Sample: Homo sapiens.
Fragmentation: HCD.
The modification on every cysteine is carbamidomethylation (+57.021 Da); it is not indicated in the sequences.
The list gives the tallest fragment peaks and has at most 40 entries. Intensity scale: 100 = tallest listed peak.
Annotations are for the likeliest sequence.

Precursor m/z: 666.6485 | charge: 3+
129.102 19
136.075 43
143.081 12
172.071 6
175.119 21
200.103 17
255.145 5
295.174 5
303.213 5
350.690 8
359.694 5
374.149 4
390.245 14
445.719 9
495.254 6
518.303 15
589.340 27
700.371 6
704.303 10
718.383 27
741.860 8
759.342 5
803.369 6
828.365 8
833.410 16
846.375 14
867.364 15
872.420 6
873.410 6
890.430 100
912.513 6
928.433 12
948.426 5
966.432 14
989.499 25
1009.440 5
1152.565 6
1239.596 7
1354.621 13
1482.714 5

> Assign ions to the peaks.
- 175.12: y1+
- 303.21: y2+
- 390.25: y3+
- 518.30: y4+
- 589.34: y5+
- 295.17: y5++
- 718.38: y6+
- 359.69: y6++
- 833.41: y7+
- 890.43: y8+
- 445.72: y8++
- 989.50: y9+
- 495.25: y9++
- 1152.57: y10+
- 1239.60: y11+
- 1354.62: y12+
- 1482.71: y13+
- 741.86: y13++
- 928.43: y17++
- 143.08: b1+
- 200.10: b2+
- 759.34: b7+
- 846.38: b8+
- 1009.44: b9+
- 700.37: y6-H2O+
- 350.69: y6-H2O++
- 872.42: y8-H2O+
- 873.41: y8-NH3+
- 828.37: b8-H2O+
- 374.15: internal GMGQ
- 136.08: imm. Y

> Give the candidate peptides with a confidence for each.
[Carbamyl]-VGMGQKDSYVGDEAQSKR (secure)

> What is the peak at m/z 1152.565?
At m/z 1152.565: y10+, corresponding to the last 10 residues (YVGDEAQSKR), charge 1+.

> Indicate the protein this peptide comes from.
Actin, cytoplasmic 2 (ACTG1, P63261), residues 45 to 62; it is shared, with other genes numbering 5.

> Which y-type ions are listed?
y1, y2, y3, y4, y5, y6, y7, y8, y9, y10, y11, y12, y13 and y17.

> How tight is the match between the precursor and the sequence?
By calculation the m/z is 666.6497, which means an error of -1.8 ppm.